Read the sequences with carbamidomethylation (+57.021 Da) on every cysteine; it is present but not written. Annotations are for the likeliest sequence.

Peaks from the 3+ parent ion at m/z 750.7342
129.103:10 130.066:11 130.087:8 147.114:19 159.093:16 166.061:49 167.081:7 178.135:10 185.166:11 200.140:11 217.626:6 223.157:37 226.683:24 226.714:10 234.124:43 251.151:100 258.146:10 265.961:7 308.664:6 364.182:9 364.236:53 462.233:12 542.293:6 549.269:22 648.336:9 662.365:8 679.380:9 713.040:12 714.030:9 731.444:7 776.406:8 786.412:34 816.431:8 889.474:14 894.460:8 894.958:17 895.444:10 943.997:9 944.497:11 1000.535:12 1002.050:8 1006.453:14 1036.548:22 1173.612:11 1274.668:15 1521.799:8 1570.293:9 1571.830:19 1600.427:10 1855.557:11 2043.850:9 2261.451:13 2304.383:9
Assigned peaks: 129.103 y(1)-H2O, 130.066 y(2)-NH3++, 130.087 y(1)-NH3, 147.114 y(1), 159.093 imm(W), 223.157 a(2), 251.151 b(2), 258.146 y(2)-H2O, 364.236 b(3), 462.233 y(3), 549.269 y(4), 648.336 y(5), 679.380 b(6), 713.040 y(18)+++, 776.406 y(6), 786.412 y(13)++, 889.474 y(7), 894.460 y(15)++, 894.958 y(15)++ isotope, 943.997 y(16)++, 944.497 y(16)++ isotope, 1000.535 y(17)++, 1036.548 y(8), 1173.612 y(9), 1274.668 y(10), 1571.830 y(13)
Leading candidate: IHLVSEPSITHFLQVSWEK
Confidence in the match: confident, 99%
Elemental formula: C105H160N26O29; Monoisotopic mass: 2249.1845 Da; Precursor error: -1.6 ppm; Backbone bonds with an ion: 14 of 18; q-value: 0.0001; Protein match: DNA repair protein XRCC4 (XRCC4, Q13426); Protein's organism: Homo sapiens; Precursor neutral mass: 2249.181 Da; Order taken from the database: S5-E6, P7-I9, W17-E18

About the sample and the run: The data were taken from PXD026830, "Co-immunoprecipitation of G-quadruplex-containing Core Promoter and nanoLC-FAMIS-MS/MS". The sample comes from Homo sapiens. The study asks how G-quadruplex structures in core promoter DNA influence transcription by identifying nuclear proteins that bind a biotin-labeled G4-forming core promoter DNA. Pull-downs with HEK293T nuclear extract were done with or without the G4-stabilizing ligand TMPyP4 (20 µM). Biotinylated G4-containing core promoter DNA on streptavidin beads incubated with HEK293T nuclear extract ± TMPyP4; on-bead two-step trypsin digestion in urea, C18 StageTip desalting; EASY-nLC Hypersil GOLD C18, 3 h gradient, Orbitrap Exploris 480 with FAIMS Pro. Experimental condition: strain: HEK293T; material: nuclear extract; extract: pull-down with biotinylated G4-containing core promoter DNA; treatment: vehicle (DMSO). Digest: trypsin. The mass spectrometer used was Orbitrap Exploris 480, with HCD as the fragmentation method.